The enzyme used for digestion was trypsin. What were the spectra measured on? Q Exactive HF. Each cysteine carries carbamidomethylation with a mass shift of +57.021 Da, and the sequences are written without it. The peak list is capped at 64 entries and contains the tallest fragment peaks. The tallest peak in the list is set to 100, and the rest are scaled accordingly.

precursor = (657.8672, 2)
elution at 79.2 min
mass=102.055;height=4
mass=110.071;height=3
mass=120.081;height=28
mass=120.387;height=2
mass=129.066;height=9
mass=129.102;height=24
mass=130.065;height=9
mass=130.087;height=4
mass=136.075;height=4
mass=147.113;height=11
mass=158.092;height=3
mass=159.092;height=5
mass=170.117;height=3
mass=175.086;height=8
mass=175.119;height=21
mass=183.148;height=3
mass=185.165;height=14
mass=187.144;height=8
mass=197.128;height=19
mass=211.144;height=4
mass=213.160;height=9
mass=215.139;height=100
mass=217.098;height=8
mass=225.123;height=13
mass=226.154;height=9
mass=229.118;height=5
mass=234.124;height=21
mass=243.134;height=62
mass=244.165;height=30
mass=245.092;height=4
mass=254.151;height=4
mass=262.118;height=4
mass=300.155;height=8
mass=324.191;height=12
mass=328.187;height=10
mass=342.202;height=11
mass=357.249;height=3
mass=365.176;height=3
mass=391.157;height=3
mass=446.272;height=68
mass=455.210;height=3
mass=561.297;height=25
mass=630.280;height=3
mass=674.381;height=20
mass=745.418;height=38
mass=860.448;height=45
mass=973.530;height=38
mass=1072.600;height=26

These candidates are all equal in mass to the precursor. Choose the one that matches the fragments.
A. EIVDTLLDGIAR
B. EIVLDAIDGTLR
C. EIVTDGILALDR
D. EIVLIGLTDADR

Candidate B. b and y ions matched in the spectrum: 5 for A, 10 for B, 5 for C and 6 for D.

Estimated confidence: confident, 99%
Labelled peaks: [(102.06, "a1"), (158.09, "y1-NH3"), (175.12, "y1"), (185.17, "internal-IV-CO"), (213.16, "internal-IV"), (215.14, "a2"), (225.12, "b2-H2O"), (229.12, "internal-LD"), (243.13, "b2"), (300.16, "internal-LDA"), (324.19, "b3-H2O"), (328.19, "internal-VLD"), (342.20, "b3"), (446.27, "y4"), (561.30, "y5"), (674.38, "y6"), (745.42, "y7"), (860.45, "y8"), (973.53, "y9"), (1072.60, "y10")]